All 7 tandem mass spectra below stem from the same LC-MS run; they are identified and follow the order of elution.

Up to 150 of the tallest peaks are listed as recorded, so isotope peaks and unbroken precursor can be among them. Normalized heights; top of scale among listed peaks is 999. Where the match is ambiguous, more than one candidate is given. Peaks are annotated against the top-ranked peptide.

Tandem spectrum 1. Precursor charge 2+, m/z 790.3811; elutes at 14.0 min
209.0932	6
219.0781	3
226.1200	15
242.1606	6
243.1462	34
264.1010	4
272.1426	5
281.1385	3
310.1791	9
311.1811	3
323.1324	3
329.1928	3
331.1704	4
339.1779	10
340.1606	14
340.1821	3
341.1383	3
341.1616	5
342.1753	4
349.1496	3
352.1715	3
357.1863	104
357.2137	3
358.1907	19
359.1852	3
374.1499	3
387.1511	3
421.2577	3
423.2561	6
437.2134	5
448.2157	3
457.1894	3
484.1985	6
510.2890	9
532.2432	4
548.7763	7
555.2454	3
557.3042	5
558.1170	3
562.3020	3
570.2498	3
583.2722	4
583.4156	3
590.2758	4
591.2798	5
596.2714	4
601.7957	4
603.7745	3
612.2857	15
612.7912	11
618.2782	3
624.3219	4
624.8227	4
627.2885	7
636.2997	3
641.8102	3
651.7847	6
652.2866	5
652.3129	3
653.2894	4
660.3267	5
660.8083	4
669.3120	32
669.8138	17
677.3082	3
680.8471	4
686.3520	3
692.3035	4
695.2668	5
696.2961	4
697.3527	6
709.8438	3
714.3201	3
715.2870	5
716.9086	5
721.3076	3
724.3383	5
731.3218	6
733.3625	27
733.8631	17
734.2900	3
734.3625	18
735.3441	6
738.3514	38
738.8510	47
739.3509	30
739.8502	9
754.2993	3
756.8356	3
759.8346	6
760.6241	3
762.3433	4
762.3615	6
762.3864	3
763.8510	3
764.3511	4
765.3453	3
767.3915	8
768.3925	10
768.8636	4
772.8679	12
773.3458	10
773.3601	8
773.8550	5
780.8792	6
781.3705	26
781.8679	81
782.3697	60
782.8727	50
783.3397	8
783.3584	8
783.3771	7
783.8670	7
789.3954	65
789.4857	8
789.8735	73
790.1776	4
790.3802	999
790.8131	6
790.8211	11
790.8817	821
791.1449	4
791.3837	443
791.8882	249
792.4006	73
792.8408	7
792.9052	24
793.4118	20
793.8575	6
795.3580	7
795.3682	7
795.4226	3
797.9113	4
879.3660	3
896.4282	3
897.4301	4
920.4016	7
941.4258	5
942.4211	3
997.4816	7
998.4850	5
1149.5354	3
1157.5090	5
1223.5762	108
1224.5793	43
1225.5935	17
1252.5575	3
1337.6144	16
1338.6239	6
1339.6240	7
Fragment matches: 790.3802 precursor^2+ | 790.8817 precursor^2+ iso1 | 791.3837 precursor^2+ iso2 | 791.8882 precursor^2+ iso3 | 1223.5762 y10 | 357.1863 b3 | 781.8679 precursor-NH3^2+ | 782.3697 precursor-NH3^2+ iso1 | 782.8727 precursor-NH3^2+ iso2 | 1224.5793 y10 iso1 | 243.1462 b2 | 669.3120 y11^2+ | 733.3625 y12^2+ | 781.3705 precursor-H2O^2+ | 358.1907 b3 iso1 | 734.3625 y12^2+ iso2 | 669.8138 y11^2+ iso1 | 733.8631 y12^2+ iso1 | 1337.6144 y11 | 226.1200 b2-NH3 | 612.2857 y10^2+ | 340.1606 b3-NH3 | 612.7912 y10^2+ iso1 | 339.1779 b3-H2O | 310.1791 y2 | 510.2890 y4 | 767.3915 y6 | 627.2885 b11-NH3^2+ | 997.4816 y8 | 1339.6240 y11 iso2 | 783.3771 precursor-NH3^2+ iso3 | 795.3682 b7-H2O | 1338.6239 y11 iso1 | 423.2561 y3 | 437.2134 b4-NH3 | 998.4850 y8 iso1 | 341.1616 b3-NH3 iso1 | 1157.5090 b10 | 941.4258 b8 | 660.8083 y11-NH3^2+ | 583.2722 b5 | 555.2454 y9-NH3^2+ | 311.1811 y2 iso1 | 896.4282 y7 | 942.4211 b8 iso1 | 329.1928 a3 | 457.1894 internal-PETE | 570.2498 b10-H2O^2+ | 340.1821 b3-H2O iso1 | 1252.5575 b11-H2O | 387.1511 internal-EQE | 603.7745 y10-NH3^2+
Proposed sequence: NKNPETEQESLYK
Confidence in the match: 0.99
Precursor mass error: -3.1 ppm

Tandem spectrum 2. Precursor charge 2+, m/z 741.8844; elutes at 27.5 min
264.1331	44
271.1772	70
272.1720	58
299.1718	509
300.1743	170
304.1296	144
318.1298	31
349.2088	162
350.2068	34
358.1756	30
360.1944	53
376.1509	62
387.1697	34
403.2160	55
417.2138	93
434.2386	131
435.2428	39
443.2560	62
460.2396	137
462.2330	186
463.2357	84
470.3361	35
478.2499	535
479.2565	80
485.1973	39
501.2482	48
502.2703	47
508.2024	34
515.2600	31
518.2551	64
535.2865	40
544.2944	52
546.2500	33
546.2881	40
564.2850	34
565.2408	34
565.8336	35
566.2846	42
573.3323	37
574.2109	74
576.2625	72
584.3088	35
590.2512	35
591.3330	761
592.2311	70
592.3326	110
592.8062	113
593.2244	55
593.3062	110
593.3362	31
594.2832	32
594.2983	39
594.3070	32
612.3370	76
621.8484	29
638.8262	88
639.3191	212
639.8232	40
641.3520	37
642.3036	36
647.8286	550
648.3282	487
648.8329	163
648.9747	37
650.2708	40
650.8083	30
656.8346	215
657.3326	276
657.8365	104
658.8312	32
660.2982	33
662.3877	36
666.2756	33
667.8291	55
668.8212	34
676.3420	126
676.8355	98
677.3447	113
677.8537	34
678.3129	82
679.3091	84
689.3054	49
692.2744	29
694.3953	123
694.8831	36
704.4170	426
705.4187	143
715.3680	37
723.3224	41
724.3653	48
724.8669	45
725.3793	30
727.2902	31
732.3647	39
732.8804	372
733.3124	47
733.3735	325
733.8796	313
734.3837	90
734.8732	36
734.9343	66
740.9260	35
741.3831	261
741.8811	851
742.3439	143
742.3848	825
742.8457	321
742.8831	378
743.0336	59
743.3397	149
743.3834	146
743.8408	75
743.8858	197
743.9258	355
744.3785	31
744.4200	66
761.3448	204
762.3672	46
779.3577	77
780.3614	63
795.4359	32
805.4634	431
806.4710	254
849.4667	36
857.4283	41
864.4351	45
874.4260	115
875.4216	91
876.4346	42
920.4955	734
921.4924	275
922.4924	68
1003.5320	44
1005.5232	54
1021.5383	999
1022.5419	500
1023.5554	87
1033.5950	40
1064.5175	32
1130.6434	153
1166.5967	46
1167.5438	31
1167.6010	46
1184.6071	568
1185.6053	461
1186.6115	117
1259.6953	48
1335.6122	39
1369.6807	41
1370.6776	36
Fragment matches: 1021.5383 y9 | 591.3330 y5 | 920.4955 y8 | 1184.6071 y10 | 647.8286 y11-H2O^2+ | 478.2499 y4 | 299.1718 b3 | 1022.5419 y9 iso1 | 648.3282 y11-H2O^2+ iso1 | 1185.6053 y10 iso1 | 805.4634 y7 | 704.4170 y6 | 732.8804 precursor-H2O^2+ | 657.3326 y11^2+ iso1 | 921.4924 y8 iso1 | 806.4710 y7 iso1 | 656.8346 y11^2+ | 761.3448 b7-H2O | 462.2330 b4 | 300.1743 b3 iso1 | 648.8329 y11-H2O^2+ iso2 | 349.2088 y3 | 705.4187 y6 iso1 | 460.2396 y4-H2O | 434.2386 a4 | 676.3420 y12-H2O^2+ | 1186.6115 y10 iso2 | 874.4260 b8-H2O | 592.8062 y10^2+ | 593.3062 y10^2+ iso1 | 592.3326 y5 iso1 | 657.8365 y11^2+ iso2 | 676.8355 y12-NH3^2+ | 875.4216 b8-H2O iso1 | 463.2357 b4 iso1 | 678.3129 b6 | 479.2565 y4 iso1 | 779.3577 b7 | 271.1772 a3 | 922.4924 y8 iso2 | 780.3614 b7 iso1 | 1005.5232 b9 | 502.2703 y9-H2O^2+ | 1167.6010 y10-H2O iso1 | 1166.5967 y10-H2O | 1003.5320 y9-H2O | 1369.6807 y12 | 435.2428 a4 iso1 | 1370.6776 y12 iso1 | 508.2024 internal-QYTD | 546.2500 b5-NH3 | 660.2982 b6-H2O | 318.1298 internal-TDT
Proposed sequence: LGQYTDTIIETTK
Confidence in the match: 0.99
Precursor mass error: -4.8 ppm

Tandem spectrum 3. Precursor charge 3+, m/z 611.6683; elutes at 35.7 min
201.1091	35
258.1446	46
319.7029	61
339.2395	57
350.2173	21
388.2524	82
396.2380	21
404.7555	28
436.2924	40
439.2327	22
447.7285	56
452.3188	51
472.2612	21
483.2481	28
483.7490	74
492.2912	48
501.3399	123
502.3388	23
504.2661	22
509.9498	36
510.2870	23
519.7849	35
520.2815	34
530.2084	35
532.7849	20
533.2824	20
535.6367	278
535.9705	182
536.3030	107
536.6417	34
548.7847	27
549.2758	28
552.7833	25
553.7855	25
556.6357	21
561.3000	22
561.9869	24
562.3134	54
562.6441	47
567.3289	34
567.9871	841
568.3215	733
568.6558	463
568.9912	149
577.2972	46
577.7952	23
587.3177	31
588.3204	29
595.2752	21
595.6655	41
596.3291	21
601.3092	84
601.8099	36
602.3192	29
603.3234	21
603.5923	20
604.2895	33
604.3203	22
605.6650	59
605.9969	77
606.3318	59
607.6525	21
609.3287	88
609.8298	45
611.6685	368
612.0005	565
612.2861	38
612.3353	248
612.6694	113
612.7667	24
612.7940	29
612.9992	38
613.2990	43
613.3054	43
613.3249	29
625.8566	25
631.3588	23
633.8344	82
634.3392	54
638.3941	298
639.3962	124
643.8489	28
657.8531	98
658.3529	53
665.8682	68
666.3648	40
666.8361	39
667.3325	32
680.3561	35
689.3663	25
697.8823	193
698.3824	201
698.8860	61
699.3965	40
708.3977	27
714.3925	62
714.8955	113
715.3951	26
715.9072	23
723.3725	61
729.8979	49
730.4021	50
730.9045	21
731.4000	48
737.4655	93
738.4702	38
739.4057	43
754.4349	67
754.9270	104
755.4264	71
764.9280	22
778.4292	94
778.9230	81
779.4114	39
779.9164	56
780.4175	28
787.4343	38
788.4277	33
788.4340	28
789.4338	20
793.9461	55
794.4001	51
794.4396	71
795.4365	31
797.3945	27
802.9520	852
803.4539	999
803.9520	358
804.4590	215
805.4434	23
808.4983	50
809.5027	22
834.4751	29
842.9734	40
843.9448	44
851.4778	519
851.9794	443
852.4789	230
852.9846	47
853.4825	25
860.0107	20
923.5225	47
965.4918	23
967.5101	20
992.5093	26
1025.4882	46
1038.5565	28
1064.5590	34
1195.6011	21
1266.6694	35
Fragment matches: 803.4539 y14^2+ iso1 | 802.9520 y14^2+ | 567.9871 y15^3+ | 568.3215 y15^3+ iso1 | 612.0005 precursor^3+ iso1 | 851.4778 y15^2+ | 568.6558 y15^3+ iso2 | 851.9794 y15^2+ iso1 | 611.6685 precursor^3+ | 803.9520 y14^2+ iso2 | 638.3941 y5 | 535.6367 y14^3+ | 612.3353 precursor^3+ iso2 | 852.4789 y15^2+ iso2 | 804.4590 y14^2+ iso3 | 698.3824 y12^2+ iso1 | 697.8823 y12^2+ | 535.9705 y14^3+ iso1 | 568.9912 y15^3+ iso3 | 639.3962 y5 iso1 | 501.3399 y4 | 612.6694 precursor^3+ iso3 | 536.3030 y14^3+ iso2 | 778.4292 b7-NH3 | 737.4655 y6 | 633.8344 y11^2+ | 388.2524 y3 | 605.9969 precursor-NH3^3+ | 794.4396 y14-NH3^2+ | 754.4349 y13^2+ | 698.8860 y12^2+ iso2 | 723.3725 b13^2+ | 319.7029 y5^2+ | 605.6650 precursor-H2O^3+ | 606.3318 precursor-NH3^3+ iso1 | 339.2395 internal-PLK | 779.9164 b14^2+ | 793.9461 y14-H2O^2+ | 634.3392 y11^2+ iso1 | 452.3188 internal-PLKL | 808.4983 y7 | 492.2912 internal-HLLQ | 852.9846 y15^2+ iso3 | 923.5225 y8 | 258.1446 y2-NH3 | 577.2972 y10^2+ | 1025.4882 b9 | 843.9448 b15^2+ | 436.2924 internal-PPLK | 842.9734 y15-NH3^2+ | 666.8361 b12^2+ | 738.4702 y6 iso1 | 519.7849 y9^2+ | 1266.6694 y11 | 201.1091 a2 | 567.3289 b5 | 536.6417 y14^3+ iso3 | 520.2815 y9^2+ iso1 | 667.3325 b12^2+ iso1 | 404.7555 y7^2+ | 780.4175 b14^2+ iso1 | 1038.5565 y9 | 689.3663 y12-NH3^2+ | 502.3388 y4 iso1 | 577.7952 y10^2+ iso1 | 439.2327 b4 | 809.5027 y7 iso1 | 350.2173 internal-VHL | 1195.6011 b11 | 396.2380 y7-NH3^2+
Proposed sequence: MPPLKLDDDAVHLLQK
Confidence in the match: 0.99
Precursor mass error: -1.9 ppm

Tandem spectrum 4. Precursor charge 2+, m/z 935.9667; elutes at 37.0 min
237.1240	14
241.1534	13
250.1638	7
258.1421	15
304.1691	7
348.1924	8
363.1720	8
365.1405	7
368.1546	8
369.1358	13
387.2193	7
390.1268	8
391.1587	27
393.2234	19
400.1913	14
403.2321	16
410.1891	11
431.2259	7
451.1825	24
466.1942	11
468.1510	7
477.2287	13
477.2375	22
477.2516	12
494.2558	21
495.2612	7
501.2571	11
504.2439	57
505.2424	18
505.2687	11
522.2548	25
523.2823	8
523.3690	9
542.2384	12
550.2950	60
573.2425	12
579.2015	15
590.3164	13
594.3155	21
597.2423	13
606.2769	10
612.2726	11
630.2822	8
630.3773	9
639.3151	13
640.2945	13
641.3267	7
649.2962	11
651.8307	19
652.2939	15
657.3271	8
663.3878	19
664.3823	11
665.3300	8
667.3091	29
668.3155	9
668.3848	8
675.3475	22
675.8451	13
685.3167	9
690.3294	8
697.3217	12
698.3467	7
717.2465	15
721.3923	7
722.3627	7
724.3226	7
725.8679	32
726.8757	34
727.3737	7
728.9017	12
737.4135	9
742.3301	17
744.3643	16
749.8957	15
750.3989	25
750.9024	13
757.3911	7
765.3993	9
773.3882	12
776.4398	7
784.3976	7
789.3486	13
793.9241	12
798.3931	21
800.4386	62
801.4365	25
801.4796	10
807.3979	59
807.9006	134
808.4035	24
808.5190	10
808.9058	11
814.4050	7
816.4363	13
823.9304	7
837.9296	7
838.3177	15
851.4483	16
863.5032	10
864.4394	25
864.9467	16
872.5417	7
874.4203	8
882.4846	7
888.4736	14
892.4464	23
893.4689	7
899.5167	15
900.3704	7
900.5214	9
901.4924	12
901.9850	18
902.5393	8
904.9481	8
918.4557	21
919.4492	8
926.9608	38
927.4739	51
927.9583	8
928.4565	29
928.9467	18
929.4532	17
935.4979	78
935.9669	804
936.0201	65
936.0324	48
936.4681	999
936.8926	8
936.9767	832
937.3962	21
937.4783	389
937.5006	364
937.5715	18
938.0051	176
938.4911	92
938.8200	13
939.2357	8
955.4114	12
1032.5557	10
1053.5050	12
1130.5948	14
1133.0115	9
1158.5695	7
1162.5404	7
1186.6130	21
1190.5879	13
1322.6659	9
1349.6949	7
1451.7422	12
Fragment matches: 936.4681 precursor^2+ iso1 | 936.9767 precursor^2+ iso2 | 935.9669 precursor^2+ | 937.4783 precursor^2+ iso3 | 800.4386 y6 | 550.2950 y4 | 807.3979 y13^2+ | 504.2439 b5-H2O | 927.4739 precursor-NH3^2+ | 926.9608 precursor-H2O^2+ | 725.8679 y12^2+ | 667.3091 b6-H2O | 522.2548 b5 | 801.4365 y6 iso1 | 451.1825 internal-TYGE | 892.4464 y15^2+ | 675.3475 y11^2+ | 494.2558 a5 | 1186.6130 y10 | 798.3931 y13-H2O^2+ | 663.3878 y5 | 505.2424 b5-H2O iso1 | 742.3301 b7 | 403.2321 y3 | 899.5167 y7 | 258.1421 b3 | 675.8451 y11^2+ iso1 | 1053.5050 b10-H2O | 668.3155 b6-H2O iso1 | 900.5214 y7 iso1 | 685.3167 b6 | 724.3226 b7-H2O | 784.3976 b14^2+ | 882.4846 y7-NH3 | 1349.6949 y11 | 495.2612 a5 iso1
Proposed sequence: SGIYTYGETVHIFVER
Confidence in the match: 0.99
Precursor mass error: -3.9 ppm

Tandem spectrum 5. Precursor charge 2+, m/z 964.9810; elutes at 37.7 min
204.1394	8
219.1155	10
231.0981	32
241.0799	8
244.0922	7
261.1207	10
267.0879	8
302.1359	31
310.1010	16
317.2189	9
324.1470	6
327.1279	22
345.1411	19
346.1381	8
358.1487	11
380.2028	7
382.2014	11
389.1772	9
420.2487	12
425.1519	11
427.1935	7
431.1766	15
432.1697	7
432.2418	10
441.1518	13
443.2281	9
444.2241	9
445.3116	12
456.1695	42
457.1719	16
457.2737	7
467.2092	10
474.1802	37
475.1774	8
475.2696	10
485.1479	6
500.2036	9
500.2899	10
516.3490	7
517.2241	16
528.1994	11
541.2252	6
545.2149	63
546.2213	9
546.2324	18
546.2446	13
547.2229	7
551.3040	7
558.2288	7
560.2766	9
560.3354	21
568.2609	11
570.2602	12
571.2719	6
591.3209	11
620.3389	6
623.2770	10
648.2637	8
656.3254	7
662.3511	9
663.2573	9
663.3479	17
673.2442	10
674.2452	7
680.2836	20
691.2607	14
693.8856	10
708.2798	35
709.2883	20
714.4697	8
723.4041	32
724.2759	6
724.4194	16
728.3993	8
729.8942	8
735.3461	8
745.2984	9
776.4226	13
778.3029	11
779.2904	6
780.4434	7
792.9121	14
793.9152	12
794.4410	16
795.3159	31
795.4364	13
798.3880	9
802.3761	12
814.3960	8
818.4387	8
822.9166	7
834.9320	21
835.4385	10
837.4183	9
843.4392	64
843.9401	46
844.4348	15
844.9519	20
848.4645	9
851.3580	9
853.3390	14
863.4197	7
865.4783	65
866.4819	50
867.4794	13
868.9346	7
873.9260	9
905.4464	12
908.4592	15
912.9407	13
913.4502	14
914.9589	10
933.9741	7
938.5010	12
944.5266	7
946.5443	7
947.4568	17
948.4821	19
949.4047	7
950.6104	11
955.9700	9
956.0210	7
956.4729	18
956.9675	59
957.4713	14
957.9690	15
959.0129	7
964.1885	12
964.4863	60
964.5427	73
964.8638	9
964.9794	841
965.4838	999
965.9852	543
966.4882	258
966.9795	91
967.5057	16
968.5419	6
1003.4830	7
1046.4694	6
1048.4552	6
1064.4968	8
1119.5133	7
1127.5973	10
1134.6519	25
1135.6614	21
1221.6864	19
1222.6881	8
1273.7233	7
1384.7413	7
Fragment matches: 965.4838 precursor^2+ iso1 | 964.9794 precursor^2+ | 965.9852 precursor^2+ iso2 | 966.4882 precursor^2+ iso3 | 865.4783 y8 | 843.4392 y16^2+ | 545.2149 b5 | 866.4819 y8 iso1 | 843.9401 y16^2+ iso1 | 456.1695 b4-H2O | 474.1802 b4 | 708.2798 b6 | 723.4041 y6 | 231.0981 internal-ET | 302.1359 internal-TEA | 795.3159 b7 | 1134.6519 y11 | 327.1279 b3-H2O | 560.3354 y5 | 834.9320 y16-NH3^2+ | 1135.6614 y11 iso1 | 709.2883 b6 iso1 | 1221.6864 y12 | 345.1411 b3 | 956.4729 precursor-NH3^2+ | 457.1719 b4-H2O iso1 | 517.2241 a5 | 794.4410 y7 | 431.1766 internal-ETEA | 844.4348 y16^2+ iso2 | 691.2607 b6-NH3 | 792.9121 y15^2+ | 776.4226 y7-H2O | 867.4794 y8 iso2 | 445.3116 y4 | 528.1994 b5-NH3 | 835.4385 y16-NH3^2+ iso1 | 546.2213 b5 iso1 | 317.2189 y3 | 955.9700 precursor-H2O^2+ | 1222.6881 y12 iso1 | 728.3993 y14^2+ | 1064.4968 b10 | 863.4197 b16^2+ | 244.0922 b2 | 1384.7413 y13 | 946.5443 y9-H2O | 1046.4694 b10-H2O
Proposed sequence: NETEAYSGLVAAYDKLGK
Confidence in the match: 0.99
Precursor mass error: -2.7 ppm

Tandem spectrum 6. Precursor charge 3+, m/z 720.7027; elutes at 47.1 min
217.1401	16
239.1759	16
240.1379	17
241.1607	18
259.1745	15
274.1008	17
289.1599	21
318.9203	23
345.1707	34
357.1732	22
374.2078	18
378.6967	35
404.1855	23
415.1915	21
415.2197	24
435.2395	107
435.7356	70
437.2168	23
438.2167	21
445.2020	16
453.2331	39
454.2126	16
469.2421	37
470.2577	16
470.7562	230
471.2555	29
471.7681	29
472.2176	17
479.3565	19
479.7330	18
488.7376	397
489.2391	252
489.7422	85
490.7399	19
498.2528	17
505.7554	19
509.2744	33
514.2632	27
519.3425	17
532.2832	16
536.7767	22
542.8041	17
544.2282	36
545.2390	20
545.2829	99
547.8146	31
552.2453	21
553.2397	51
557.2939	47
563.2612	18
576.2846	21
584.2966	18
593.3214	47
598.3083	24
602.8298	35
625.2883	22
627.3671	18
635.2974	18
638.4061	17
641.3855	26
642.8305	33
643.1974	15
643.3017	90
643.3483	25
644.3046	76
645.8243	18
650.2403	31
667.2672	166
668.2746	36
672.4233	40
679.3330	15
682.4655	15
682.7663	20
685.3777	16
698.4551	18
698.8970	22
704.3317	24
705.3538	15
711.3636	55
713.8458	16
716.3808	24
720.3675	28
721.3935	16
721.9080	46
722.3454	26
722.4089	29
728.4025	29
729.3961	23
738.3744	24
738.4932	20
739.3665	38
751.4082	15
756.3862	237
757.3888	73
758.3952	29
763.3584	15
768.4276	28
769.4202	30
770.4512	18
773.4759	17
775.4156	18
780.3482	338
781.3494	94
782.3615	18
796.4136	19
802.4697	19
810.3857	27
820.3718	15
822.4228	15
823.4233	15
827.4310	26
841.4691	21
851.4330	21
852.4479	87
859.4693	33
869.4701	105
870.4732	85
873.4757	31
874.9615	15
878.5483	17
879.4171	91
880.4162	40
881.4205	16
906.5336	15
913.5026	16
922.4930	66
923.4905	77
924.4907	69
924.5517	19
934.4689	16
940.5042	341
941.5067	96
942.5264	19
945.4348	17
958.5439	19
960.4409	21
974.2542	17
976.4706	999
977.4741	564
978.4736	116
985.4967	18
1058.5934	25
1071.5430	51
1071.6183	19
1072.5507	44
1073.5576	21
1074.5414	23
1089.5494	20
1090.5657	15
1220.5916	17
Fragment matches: 976.4706 y8 | 977.4741 y8 iso1 | 488.7376 y8^2+ | 940.5042 b9 | 780.3482 y6 | 489.2391 y8^2+ iso1 | 756.3862 b7 | 667.2672 y5 | 978.4736 y8 iso2 | 869.4701 b8 | 545.2829 y9^2+ | 941.5067 b9 iso1 | 781.3494 y6 iso1 | 879.4171 y7 | 643.3017 b6 | 852.4479 b8-NH3 | 489.7422 y8^2+ iso2 | 870.4732 b8 iso1 | 923.4905 b9-H2O iso1 | 644.3046 b6 iso1 | 757.3888 b7 iso1 | 924.4907 b9-H2O iso2 | 922.4930 b9-H2O | 1071.5430 b10 | 1072.5507 b10 iso1 | 880.4162 y7 iso1 | 739.3665 b7-NH3 | 668.2746 y5 iso1 | 544.2282 b5 | 650.2403 y5-NH3 | 758.3952 b7 iso2 | 738.3744 b7-H2O | 437.2168 y3 | 625.2883 b6-H2O | 357.1732 internal-QEV | 552.2453 y4 | 1073.5576 b10 iso2 | 415.1915 b4 | 841.4691 a8 | 1089.5494 y9 | 479.7330 y8-H2O^2+ | 985.4967 y17-H2O^2+ | 1220.5916 y10 | 881.4205 y7 iso2 | 470.2577 internal-QEVL
Proposed sequence: TANQEVLLAMLPVLDDFDR
Confidence in the match: 0.99
Precursor mass error: -3.2 ppm

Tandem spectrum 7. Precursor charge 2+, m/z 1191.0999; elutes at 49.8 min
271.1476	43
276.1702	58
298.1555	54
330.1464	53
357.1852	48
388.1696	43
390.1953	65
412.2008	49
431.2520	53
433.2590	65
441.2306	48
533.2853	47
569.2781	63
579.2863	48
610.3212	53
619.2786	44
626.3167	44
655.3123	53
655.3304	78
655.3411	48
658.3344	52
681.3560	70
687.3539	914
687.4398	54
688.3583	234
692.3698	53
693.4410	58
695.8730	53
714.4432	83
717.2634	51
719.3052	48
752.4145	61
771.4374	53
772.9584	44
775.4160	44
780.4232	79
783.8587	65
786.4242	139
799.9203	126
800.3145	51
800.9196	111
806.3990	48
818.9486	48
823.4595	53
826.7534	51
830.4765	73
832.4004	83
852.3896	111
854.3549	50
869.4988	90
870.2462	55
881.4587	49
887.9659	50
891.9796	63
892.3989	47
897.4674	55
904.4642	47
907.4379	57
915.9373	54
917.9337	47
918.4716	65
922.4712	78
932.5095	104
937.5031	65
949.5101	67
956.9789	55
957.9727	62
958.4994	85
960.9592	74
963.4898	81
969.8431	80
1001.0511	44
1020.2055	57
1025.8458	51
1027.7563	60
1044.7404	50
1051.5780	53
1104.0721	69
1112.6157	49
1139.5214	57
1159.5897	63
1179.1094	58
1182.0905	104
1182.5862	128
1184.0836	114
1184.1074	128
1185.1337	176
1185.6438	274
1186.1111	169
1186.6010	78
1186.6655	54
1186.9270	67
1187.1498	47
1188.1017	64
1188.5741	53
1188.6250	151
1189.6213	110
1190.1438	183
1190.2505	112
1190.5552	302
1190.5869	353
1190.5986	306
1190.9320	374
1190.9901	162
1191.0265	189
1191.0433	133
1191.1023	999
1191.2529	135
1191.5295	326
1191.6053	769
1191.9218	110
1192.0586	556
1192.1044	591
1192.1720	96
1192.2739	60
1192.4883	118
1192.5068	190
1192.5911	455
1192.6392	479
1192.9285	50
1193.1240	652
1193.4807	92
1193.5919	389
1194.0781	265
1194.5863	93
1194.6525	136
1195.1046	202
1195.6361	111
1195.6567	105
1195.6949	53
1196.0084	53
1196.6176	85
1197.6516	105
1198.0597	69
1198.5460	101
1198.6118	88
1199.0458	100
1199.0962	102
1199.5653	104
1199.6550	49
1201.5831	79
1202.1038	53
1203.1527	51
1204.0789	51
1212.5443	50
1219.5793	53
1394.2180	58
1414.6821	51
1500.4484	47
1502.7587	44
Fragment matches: 1191.1023 precursor^2+ | 687.3539 y5 | 1191.6053 precursor^2+ iso1 | 1192.1044 precursor^2+ iso2 | 688.3583 y5 iso1 | 786.4242 y6 | 1182.5862 precursor-H2O^2+ iso1 | 1182.0905 precursor-H2O^2+ | 958.4994 y8 | 276.1702 y2 | 907.4379 b8 | 806.3990 b7
Proposed sequence: IEGTIEYTNTTTVATVPQWTR
Confidence in the match: 0.85
Precursor mass error: -2.4 ppm

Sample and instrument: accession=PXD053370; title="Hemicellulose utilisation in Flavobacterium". The biological material was derived from Flavobacterium sp. F52. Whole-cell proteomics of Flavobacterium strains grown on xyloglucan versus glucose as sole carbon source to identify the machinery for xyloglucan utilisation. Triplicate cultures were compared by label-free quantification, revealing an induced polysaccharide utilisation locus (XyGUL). The sample: strain: DSM2064 (UW101); material: whole cells; medium: minimal A medium with xyloglucan. Enzymatic digestion was performed using trypsin. Source instrument: Orbitrap Fusion.